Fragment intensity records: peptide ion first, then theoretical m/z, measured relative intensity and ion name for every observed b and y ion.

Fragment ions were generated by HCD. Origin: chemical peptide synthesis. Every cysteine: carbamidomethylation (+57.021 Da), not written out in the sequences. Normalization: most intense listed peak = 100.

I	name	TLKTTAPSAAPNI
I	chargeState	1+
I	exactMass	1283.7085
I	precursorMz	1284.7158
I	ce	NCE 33
m/z | intensidad % | asignación
----- | ----- | -----
215.139 | 4 | b2
246.145 | 8 | y2
343.198 | 100 | y3
343.234 | 6 | b3
444.282 | 10 | b4
545.329 | 5 | b5
616.366 | 31 | b6
669.357 | 54 | y7
713.419 | 3 | b7
740.394 | 15 | y8
800.451 | 4 | b8
871.488 | 12 | b9
942.525 | 25 | b10
1070.584 | 5 | y11
1153.621 | 3 | b12
END

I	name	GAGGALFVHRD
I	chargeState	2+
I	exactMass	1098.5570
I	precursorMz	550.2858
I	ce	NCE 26
m/z | intensidad % | asignación
----- | ----- | -----
129.066 | 9 | b2
186.087 | 8 | b3
243.109 | 11 | b4
290.146 | 20 | y2
314.146 | 34 | b5
337.174 | 3 | y5++
393.716 | 14 | y6++
427.205 | 42 | y3
429.235 | 9 | y7++
457.746 | 18 | y8++
483.767 | 16 | b10++
486.257 | 73 | y9++
521.775 | 15 | y10++
526.273 | 53 | y4
574.298 | 10 | b7
673.342 | 100 | y5
786.426 | 56 | y6
810.426 | 9 | b9
857.463 | 13 | y7
914.484 | 7 | y8
971.506 | 21 | y9
END

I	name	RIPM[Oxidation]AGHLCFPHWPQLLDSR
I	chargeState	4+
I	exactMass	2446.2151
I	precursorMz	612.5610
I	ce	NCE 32
m/z | intensidad % | asignación
----- | ----- | -----
175.119 | 5 | y1
262.151 | 60 | y2
270.192 | 4 | b2
366.206 | 2 | y6++
377.178 | 3 | y3
390.203 | 11 | b7++
414.732 | 38 | y7++
446.745 | 6 | b8++
478.569 | 14 | b12+++
490.262 | 10 | y4
507.772 | 6 | y8++
514.281 | 3 | b4
526.760 | 16 | b9++
540.596 | 9 | b13+++
572.947 | 3 | b14+++
585.318 | 4 | b5
600.294 | 27 | b10++
603.346 | 20 | y5
615.633 | 5 | b15+++
624.828 | 4 | y10++
642.339 | 8 | b6
648.821 | 9 | b11++
653.327 | 3 | b16+++
717.350 | 48 | b12++
726.684 | 2 | y18+++
729.364 | 7 | b18+++
731.405 | 12 | y6
764.379 | 5 | y19+++
778.377 | 7 | y12++
779.398 | 13 | b7
810.390 | 5 | b13++
828.457 | 100 | y7
834.919 | 5 | y13++
892.482 | 6 | b8
903.449 | 2 | y14++
1014.537 | 7 | y8
1199.581 | 8 | b10
END

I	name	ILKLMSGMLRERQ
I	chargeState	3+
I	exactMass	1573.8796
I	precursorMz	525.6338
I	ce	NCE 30
m/z | intensidad % | asignación
----- | ----- | -----
147.076 | 6 | y1
227.175 | 9 | b2
303.178 | 2 | y2
355.270 | 2 | b3
445.237 | 5 | y7++
468.354 | 5 | b4
488.753 | 8 | y8++
554.273 | 36 | y9++
610.816 | 84 | y10++
674.863 | 100 | y11++
731.405 | 30 | y12++
END

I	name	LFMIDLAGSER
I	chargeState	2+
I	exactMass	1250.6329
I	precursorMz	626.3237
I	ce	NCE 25
m/z | intensidad % | asignación
----- | ----- | -----
175.119 | 2 | y1
261.160 | 76 | b2
304.162 | 2 | y2
391.194 | 5 | y3
392.200 | 40 | b3
430.727 | 1 | y8++
448.215 | 32 | y4
496.247 | 13 | y9++
505.284 | 7 | b4
519.252 | 32 | y5
569.782 | 5 | y10++
620.311 | 11 | b5
632.336 | 23 | y6
733.395 | 4 | b6
747.363 | 82 | y7
804.432 | 4 | b7
860.447 | 61 | y8
861.454 | 16 | b8
991.488 | 100 | y9
1138.556 | 8 | y10
END

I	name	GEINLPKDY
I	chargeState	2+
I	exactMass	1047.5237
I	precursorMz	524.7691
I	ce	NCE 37
m/z | intensidad % | asignación
----- | ----- | -----
182.081 | 7 | y1
187.071 | 33 | b2
297.108 | 4 | y2
300.155 | 7 | b3
414.198 | 6 | b4
425.203 | 22 | y3
522.256 | 100 | y4
527.282 | 3 | b5
635.340 | 15 | y5
749.383 | 11 | y6
862.467 | 3 | y7
867.457 | 1 | b8
END

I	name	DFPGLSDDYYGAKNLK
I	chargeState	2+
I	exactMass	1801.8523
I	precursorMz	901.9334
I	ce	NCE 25
m/z | intensidad % | asignación
----- | ----- | -----
263.103 | 2 | b2
374.240 | 2 | y3
417.177 | 2 | b4
530.261 | 4 | b5
630.393 | 2 | y6
693.849 | 1 | y12++
770.886 | 100 | y14++
793.457 | 2 | y7
844.420 | 14 | y15++
956.520 | 4 | y8
1071.547 | 3 | y9
1186.574 | 3 | y10
1273.606 | 7 | y11
1443.711 | 2 | y13
1540.764 | 2 | y14
END

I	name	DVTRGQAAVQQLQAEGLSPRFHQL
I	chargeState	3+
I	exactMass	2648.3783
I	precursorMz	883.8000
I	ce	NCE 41
m/z | intensidad % | asignación
----- | ----- | -----
132.102 | 4 | y1
215.103 | 7 | b2
260.160 | 5 | y2
364.688 | 13 | b7++
397.219 | 18 | y3
400.206 | 16 | b8++
449.741 | 8 | b9++
472.251 | 12 | b4
513.770 | 3 | b10++
529.273 | 5 | b5
544.288 | 5 | y4
577.799 | 6 | b11++
657.331 | 17 | b6
728.369 | 40 | b7
797.442 | 28 | y6
799.406 | 100 | b8
812.434 | 5 | y14++
884.474 | 30 | y7
898.474 | 68 | b9
997.558 | 7 | y8
1026.533 | 36 | b10
1054.579 | 37 | y9
1154.591 | 19 | b11
1183.622 | 20 | y10
1254.659 | 21 | y11
1382.718 | 8 | y12
END

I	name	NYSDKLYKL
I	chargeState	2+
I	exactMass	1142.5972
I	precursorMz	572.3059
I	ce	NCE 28
m/z | intensidad % | asignación
----- | ----- | -----
132.102 | 7 | y1
260.197 | 31 | y2
278.114 | 40 | b2
365.146 | 5 | b3
423.260 | 13 | y3
433.753 | 8 | y7++
480.173 | 5 | b4
506.759 | 9 | b8++
515.284 | 34 | y8++
536.344 | 8 | y4
664.439 | 12 | y5
721.352 | 14 | b6
779.466 | 13 | y6
866.498 | 100 | y7
884.415 | 27 | b7
1012.510 | 3 | b8
1029.562 | 9 | y8
END